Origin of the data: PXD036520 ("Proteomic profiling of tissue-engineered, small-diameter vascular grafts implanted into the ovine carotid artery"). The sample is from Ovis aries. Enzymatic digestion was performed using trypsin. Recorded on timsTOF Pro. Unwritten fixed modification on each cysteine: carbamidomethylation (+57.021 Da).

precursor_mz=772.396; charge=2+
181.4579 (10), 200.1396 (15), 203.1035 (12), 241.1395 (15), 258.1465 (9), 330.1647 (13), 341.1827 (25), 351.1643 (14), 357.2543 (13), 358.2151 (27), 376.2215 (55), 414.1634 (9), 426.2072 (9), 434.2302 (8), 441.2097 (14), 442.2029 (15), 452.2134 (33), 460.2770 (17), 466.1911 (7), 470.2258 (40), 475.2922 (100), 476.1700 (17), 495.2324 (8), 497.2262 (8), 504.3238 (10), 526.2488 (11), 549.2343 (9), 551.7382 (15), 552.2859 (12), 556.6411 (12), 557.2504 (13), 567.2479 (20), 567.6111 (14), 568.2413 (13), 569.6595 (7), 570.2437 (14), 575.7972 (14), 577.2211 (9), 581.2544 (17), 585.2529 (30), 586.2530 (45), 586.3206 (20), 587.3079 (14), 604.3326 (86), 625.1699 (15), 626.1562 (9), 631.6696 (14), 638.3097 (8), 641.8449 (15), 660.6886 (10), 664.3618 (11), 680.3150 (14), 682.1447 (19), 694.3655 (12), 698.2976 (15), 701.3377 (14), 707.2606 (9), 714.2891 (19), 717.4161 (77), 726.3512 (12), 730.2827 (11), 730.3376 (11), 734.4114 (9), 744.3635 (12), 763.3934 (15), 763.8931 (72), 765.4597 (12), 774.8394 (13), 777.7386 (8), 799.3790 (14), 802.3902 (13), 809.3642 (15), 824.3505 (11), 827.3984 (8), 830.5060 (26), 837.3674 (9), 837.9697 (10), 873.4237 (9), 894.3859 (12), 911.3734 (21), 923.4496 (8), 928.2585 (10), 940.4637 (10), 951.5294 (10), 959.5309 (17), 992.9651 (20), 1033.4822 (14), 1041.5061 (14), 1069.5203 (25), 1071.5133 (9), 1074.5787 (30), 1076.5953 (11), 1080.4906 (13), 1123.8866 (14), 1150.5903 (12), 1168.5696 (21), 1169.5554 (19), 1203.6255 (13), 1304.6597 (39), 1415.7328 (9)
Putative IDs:
1. [Gln->pyro-Glu]-QKTEDELLEVTQK [0.99]
Formula: C66H110N16O26; Share of listed intensity explained: 50%; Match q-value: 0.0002; Order not fixed by the main ion series: Q1-K2, T11-K13
Peak identities: y3+ +TQK 376.22, y4+ +V 475.29, y5+ +E 604.33, y6+ +L 717.42, y7+ +L 830.51, y8+ +E 959.53, y9+ +D 1074.58, y10+ +E 1203.63, y11+ +T 1304.66, b3+ +[Gln->pyro-Glu]-QKT 341.18, b4+ +E 470.23, b5+ +D 585.25, b6+ +E 714.29, b8+ +LL 940.46, b9+ +E 1069.52, b10+ +V 1168.57, y2-NH3+ 258.15, y3-H2O+ 358.22, y5-H2O+ 586.32, y5-NH3+ 587.31, y12-NH3+ 1415.73, b4-H2O+ 452.21, b5-H2O+ 567.25, b7-H2O+ 809.36, b8-NH3+ 923.45, b9-H2O++ 526.25, a9+ 1041.51, prec-H2O++ 763.39, prec-NH3++ 763.89, EVT internal 330.16